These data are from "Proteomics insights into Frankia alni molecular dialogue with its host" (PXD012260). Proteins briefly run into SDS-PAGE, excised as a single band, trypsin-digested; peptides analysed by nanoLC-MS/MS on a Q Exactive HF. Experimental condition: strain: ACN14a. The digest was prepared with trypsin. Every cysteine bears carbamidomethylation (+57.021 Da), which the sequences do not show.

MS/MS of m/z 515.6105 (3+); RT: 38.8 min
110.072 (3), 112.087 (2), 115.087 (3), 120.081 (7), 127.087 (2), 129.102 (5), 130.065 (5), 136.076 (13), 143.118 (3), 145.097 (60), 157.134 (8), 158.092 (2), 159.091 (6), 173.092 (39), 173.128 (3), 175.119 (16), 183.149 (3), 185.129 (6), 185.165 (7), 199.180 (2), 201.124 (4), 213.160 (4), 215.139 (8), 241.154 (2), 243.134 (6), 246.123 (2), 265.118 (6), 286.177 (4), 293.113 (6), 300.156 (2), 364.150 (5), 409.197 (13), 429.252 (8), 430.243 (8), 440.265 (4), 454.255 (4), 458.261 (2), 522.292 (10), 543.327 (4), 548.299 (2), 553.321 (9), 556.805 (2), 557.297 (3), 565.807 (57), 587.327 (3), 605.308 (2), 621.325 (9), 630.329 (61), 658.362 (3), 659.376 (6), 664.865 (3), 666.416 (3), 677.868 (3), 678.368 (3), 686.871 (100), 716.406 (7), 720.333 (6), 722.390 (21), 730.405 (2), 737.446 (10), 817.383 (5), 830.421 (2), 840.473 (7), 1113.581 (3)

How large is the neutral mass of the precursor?
Subtract 1.00728 from the m/z and multiply the result by 3: 1543.810 Da.

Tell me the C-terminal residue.
Arginine, written R.

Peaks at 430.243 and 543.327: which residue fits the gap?
The interval measures 113.084 and matches leucine or isoleucine (L/I), residue mass 113.084.

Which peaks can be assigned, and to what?
175.12 y1 +R | 430.24 y4 +PTG | 543.33 y5 +I | 429.25 y8²⁺ +GTR | 522.29 y9²⁺ +W | 565.81 y10²⁺ +S | 630.33 y11²⁺ +E | 686.87 y12²⁺ +L | 722.39 y13²⁺ +A | 173.09 b2 +TA | 286.18 b3 +L | 158.09 y1-NH3 | 840.47 y8-NH3 | 1113.58 y10-NH3 | 556.81 y10-H2O²⁺ | 557.30 y10-NH3²⁺ | 621.33 y11-H2O²⁺ | 677.87 y12-H2O²⁺ | 145.10 a2 | 157.13 int AL-CO | 185.13 int AL | 215.14 int LE-CO | 243.13 int LE | 112.09 imm. R-NH3 | 159.09 imm. W | 678.37 y12-H2O²⁺ 13C

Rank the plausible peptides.
TALESWGTRIPTGR
Certainty: 0.99
Close rivals: none close